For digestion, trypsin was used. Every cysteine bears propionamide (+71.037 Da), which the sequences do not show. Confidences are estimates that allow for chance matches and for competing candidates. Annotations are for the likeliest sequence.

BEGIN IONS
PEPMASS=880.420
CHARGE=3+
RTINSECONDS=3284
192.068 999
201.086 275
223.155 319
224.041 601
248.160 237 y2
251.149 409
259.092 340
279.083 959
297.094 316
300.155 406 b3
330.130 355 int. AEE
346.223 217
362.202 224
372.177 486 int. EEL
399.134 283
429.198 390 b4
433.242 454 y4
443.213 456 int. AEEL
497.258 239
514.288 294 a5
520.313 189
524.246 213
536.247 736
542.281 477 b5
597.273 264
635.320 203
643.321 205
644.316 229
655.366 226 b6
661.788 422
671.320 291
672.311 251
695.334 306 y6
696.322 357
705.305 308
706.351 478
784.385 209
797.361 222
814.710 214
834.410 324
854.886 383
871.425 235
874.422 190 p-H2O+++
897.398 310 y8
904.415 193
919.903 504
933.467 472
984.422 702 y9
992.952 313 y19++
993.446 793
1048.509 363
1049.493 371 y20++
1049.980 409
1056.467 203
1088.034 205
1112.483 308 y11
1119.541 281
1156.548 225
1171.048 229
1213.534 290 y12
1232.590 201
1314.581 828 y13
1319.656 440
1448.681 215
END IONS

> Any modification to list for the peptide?
None.

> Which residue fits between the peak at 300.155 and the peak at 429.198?
A gap of 129.043 fits glutamate (E), residue mass 129.043.

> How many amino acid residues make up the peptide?
25 residues long.

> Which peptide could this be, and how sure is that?
VAEELIFGTDHITTGASSDFDNATK
Posterior probability: 99%
Not ruled out: none found

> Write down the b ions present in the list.
b3, b4, b5 and b6.